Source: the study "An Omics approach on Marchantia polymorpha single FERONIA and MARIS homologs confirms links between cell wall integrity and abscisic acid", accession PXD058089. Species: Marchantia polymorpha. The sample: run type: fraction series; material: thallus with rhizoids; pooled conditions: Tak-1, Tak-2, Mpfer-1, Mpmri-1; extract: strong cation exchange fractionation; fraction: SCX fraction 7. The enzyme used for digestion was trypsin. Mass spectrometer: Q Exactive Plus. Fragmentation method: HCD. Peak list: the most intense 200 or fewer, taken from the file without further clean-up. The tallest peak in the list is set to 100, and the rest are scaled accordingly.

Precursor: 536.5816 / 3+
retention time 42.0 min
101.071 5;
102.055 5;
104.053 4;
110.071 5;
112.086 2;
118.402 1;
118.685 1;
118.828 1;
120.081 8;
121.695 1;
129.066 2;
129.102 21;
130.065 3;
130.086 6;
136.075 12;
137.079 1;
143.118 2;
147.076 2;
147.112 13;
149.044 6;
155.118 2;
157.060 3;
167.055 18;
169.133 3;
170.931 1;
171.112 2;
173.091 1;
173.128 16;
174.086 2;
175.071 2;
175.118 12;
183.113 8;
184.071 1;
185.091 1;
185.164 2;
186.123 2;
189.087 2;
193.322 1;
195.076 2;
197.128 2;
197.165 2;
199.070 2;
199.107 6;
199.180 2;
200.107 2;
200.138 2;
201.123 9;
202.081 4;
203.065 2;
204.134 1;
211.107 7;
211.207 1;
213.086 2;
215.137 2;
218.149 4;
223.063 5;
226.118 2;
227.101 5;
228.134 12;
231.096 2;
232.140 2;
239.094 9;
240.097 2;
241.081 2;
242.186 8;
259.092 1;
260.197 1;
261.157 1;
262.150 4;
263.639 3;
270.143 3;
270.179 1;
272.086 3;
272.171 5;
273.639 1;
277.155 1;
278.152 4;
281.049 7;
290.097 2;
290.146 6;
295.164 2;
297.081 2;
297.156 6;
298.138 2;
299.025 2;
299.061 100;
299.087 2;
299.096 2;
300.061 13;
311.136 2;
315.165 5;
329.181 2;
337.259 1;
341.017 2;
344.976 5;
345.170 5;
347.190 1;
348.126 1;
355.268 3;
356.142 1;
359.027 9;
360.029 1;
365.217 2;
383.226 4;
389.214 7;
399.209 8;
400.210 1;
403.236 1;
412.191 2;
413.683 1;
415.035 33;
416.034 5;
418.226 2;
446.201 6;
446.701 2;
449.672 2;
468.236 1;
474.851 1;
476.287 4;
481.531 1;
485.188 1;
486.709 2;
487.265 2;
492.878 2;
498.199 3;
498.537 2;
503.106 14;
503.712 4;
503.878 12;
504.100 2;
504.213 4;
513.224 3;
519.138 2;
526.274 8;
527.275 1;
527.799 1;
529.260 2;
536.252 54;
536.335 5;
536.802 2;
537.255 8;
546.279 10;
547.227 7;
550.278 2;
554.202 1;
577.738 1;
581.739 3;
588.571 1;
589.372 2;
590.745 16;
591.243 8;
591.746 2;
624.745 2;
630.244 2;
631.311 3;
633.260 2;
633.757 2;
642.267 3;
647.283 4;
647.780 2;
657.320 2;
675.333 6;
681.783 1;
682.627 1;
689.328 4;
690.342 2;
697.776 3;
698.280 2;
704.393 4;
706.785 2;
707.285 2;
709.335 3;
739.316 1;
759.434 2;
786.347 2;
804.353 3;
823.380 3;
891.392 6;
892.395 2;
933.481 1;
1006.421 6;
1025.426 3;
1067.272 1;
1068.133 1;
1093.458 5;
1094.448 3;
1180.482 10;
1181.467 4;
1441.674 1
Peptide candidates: {"LNSLSSDSDYHVDR": "99%"}
Modifications: none; Molecular formula: C66H102N20O27; Theoretical neutral mass: 1606.7223 Da; Error: +0.4 ppm; Bonds covered: 12 of 13; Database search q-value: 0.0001; Neutral mass: 1606.723 Da; Residues the ladder does not order: L1-N2
Assigned peaks: 110.071 (imm(H)), 112.086 (imm(R-NH3)), 136.075 (imm(Y)), 137.079 (imm(Y) iso1), 175.118 (y1), 200.138 (a2), 211.107 (b2-NH3), 228.134 (b2), 263.639 (y4++), 272.086 (int(SSD-H2O)), 290.097 (int(SSD)), 290.146 (y2), 297.156 (b3-H2O), 298.138 (b3-NH3), 315.165 (b3), 345.170 (y5++), 389.214 (y3), 446.201 (y7++), 446.701 (y7++ iso1), 503.712 (y8++), 504.213 (y8++ iso1), 526.274 (y4), 527.275 (y4 iso1), 547.227 (y9++), 581.739 (y10-H2O++), 590.745 (y10++), 591.243 (y10++ iso1), 591.746 (y10++ iso2), 647.283 (y11++), 647.780 (y11++ iso1), 689.328 (y5), 739.316 (y13-NH3++), 786.347 (b8-H2O), 804.353 (y6), 891.392 (y7), 892.395 (y7 iso1), 1006.421 (y8), 1093.458 (y9), 1180.482 (y10)